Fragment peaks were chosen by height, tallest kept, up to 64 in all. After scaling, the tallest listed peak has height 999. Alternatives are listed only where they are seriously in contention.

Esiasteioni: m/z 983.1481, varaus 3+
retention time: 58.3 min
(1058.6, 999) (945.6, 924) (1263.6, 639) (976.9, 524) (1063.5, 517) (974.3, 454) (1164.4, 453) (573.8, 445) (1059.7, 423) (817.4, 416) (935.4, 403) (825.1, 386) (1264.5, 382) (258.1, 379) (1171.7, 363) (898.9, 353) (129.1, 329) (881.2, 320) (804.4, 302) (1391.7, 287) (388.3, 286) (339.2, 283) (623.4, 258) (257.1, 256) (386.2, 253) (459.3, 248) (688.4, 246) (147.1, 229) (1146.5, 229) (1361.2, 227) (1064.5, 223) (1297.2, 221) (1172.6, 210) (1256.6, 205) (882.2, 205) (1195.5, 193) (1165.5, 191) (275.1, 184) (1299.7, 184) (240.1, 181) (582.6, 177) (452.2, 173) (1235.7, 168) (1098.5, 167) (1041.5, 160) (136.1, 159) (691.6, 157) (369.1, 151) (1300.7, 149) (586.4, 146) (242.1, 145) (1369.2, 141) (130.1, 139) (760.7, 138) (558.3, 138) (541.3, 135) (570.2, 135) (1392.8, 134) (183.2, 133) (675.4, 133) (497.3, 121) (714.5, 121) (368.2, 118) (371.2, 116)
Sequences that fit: {"RMEEEEMQTVQQEQILQETQALQK": "probable"}
PTMs: none
Precursor mass error: +5.5 ppm
Intensity explained: 58%
Bond coverage: 18 of 23
Measured neutral mass: 2946.422 Da
Order not shown by the fragments: R1-E5, T19-Q20
What each peak is:
(1058.6, 999)[y9] (945.6, 924)[y8] (1263.6, 639)[b10] (976.9, 524)[unassigned] (1063.5, 517)[b8] (974.3, 454)[unassigned] (1164.4, 453)[b9] (573.8, 445)[unassigned] (1059.7, 423)[y9+i] (817.4, 416)[y7] (935.4, 403)[b7] (825.1, 386)[b13(2+)] (1264.5, 382)[b10+i] (258.1, 379)[unassigned] (1171.7, 363)[y10] (898.9, 353)[unassigned] (129.1, 329)[a1 or y1-18] (881.2, 320)[unassigned] (804.4, 302)[b6] (1391.7, 287)[b11] (388.3, 286)[y3] (339.2, 283)[unassigned] (623.4, 258)[unassigned] (257.1, 256)[unassigned] (386.2, 253)[unassigned] (459.3, 248)[y4] (688.4, 246)[y6] (147.1, 229)[y1] (1146.5, 229)[b9-18] (1361.2, 227)[unassigned] (1064.5, 223)[b8+i] (1297.2, 221)[unassigned] (1172.6, 210)[y10+i] (1256.6, 205)[unassigned] (882.2, 205)[unassigned] (1195.5, 193)[unassigned] (1165.5, 191)[b9+i] (275.1, 184)[y2] (1299.7, 184)[y11] (240.1, 181)[unassigned] (582.6, 177)[unassigned] (452.2, 173)[unassigned] (1235.7, 168)[unassigned] (1098.5, 167)[unassigned] (1041.5, 160)[y9-17] (136.1, 159)[unassigned] (691.6, 157)[unassigned] (369.1, 151)[unassigned] (1300.7, 149)[y11+i] (586.4, 146)[y10(2+)] (242.1, 145)[unassigned] (1369.2, 141)[unassigned] (130.1, 139)[unassigned] (760.7, 138)[b12(2+)] (558.3, 138)[unassigned] (541.3, 135)[unassigned] (570.2, 135)[unassigned] (1392.8, 134)[b11+i] (183.2, 133)[unassigned] (675.4, 133)[b5] (497.3, 121)[unassigned] (714.5, 121)[unassigned] (368.2, 118)[unassigned] (371.2, 116)[y3-17]

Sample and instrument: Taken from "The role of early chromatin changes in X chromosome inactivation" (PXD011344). The sample was prepared from Mus musculus. For digestion, trypsin was used. Run on Orbitrap Fusion, fragmented with HCD. Fragment m/z values are accurate only to about 0.5.